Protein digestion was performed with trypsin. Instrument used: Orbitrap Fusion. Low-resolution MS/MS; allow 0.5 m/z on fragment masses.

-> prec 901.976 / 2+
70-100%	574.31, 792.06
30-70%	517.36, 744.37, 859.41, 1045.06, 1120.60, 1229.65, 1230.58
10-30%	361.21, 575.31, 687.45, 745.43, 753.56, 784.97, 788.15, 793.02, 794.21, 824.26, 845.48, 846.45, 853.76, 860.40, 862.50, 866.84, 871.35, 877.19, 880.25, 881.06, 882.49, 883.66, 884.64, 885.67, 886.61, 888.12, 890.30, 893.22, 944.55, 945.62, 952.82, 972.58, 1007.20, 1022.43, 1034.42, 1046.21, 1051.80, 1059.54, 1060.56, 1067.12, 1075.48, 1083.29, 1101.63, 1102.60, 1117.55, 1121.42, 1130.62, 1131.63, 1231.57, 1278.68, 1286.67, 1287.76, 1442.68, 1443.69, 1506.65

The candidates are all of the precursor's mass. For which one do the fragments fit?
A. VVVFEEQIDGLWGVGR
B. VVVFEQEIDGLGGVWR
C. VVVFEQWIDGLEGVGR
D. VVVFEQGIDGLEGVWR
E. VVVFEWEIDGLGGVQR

Choice B (VVVFEQEIDGLGGVWR). b and y ion matches: 9 for A, 14 for B, 8 for C, 8 for D and 5 for E.

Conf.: 0.99
Interpreted peaks:
361.21: y2
517.36: y4
687.45: y6
744.37: y7
859.41: y8
972.58: y9
1101.63: y10
1229.65: y11
753.56: y13++
944.55: b8
1059.54: b9
1286.67: b12
1442.68: b14
574.31: y5 or b5
893.22: prec-H2O++
745.43: y7 13C
860.40: y8 13C
945.62: b8 13C
1102.60: y10 13C
1230.58: y11 13C
1443.69: b14 13C